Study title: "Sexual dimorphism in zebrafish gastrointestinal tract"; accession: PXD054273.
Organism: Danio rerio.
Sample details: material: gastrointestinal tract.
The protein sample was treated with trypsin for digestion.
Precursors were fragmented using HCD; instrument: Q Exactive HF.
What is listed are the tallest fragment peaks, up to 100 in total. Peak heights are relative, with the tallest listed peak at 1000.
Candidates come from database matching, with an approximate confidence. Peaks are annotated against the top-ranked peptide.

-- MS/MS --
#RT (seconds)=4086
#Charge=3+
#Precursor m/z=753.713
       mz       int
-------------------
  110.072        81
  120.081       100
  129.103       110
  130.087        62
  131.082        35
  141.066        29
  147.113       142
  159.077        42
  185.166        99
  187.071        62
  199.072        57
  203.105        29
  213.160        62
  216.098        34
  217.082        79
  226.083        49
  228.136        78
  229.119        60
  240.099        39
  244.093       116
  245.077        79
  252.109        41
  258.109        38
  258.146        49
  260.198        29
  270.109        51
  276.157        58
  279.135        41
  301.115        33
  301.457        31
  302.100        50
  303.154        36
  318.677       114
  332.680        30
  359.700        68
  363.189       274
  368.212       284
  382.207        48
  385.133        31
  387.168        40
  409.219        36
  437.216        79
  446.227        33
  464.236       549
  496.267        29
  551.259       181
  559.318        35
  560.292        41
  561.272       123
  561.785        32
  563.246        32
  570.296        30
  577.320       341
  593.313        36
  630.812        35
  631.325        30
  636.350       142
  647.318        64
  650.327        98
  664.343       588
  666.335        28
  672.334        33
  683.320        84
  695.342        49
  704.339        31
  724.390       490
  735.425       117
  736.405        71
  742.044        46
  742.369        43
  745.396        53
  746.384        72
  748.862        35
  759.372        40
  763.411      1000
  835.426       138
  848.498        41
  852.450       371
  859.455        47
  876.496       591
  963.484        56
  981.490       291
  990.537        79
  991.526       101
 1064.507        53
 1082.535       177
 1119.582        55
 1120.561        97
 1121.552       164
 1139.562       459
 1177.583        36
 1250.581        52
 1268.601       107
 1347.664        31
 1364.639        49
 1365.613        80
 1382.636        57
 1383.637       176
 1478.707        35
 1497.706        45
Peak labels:
mz,ion
147.113,y1 +K
276.157,y2 +E
363.189,y3 +S
464.236,y4 +T
577.320,y5 +I
724.390,y6 +F
852.450,y7 +Q
981.490,y8 +E
1082.535,y9 +T
1139.562,y10 +G
1268.601,y11 +E
1383.637,y12 +N(+0.98)
748.862,y13(2+) +I
437.216,b4
551.259,b5 +N
664.343,b6 +I
332.680,b6(2+)
763.411,b7 +V
382.207,b7(2+)
876.496,b8 +I
991.526,b9 +N(+0.98)
496.267,b9(2+)
1120.561,b10 +E
1177.583,b11 +G
704.339,b13(2+) +TE
129.103,y1-H2O
130.087,y1-NH3
258.146,y2-H2O
446.227,y4-H2O
560.292,y5-NH3
835.426,y7-NH3
963.484,y8-H2O
1121.552,y10-H2O
561.272,y10-H2O(2+)
1250.581,y11-H2O
1365.613,y12-H2O
683.320,y12-H2O(2+)
1478.707,y13-H2O
647.318,b6-NH3
745.396,b7-H2O
746.384,b7-NH3
630.812,b12-H2O(2+)
695.342,b13-H2O(2+)
759.372,b14-H2O(2+)
409.219,a4
636.350,a6
848.498,a8
131.082,GT-CO internal
141.066,GT-H2O internal
159.077,GT internal
185.166,IV-CO internal
187.071,GE internal
199.072,SE-H2O internal
213.160,IV internal
217.082,SE internal
228.136,NI internal
229.119,IN(+0.98) internal
240.099,EQ-H2O internal
245.077,N(+0.98)E internal
252.109,HN internal
258.109,EQ internal
302.100,N(+0.98)EG internal
110.072,imm(H)
120.081,imm(F)
Call: LGEHNIVIN(+0.98)EGTEQFITSEK
Confidence: strong, 85%
Alternatives: LGEHNIVINEGTEQFITSEK via the M+1 peak - very weak, 15%
Modifications: deamidation on N9
Chemical formula: C98H155N25O36
Explained intensity: 81%
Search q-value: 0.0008
Observed mass: 2258.117 Da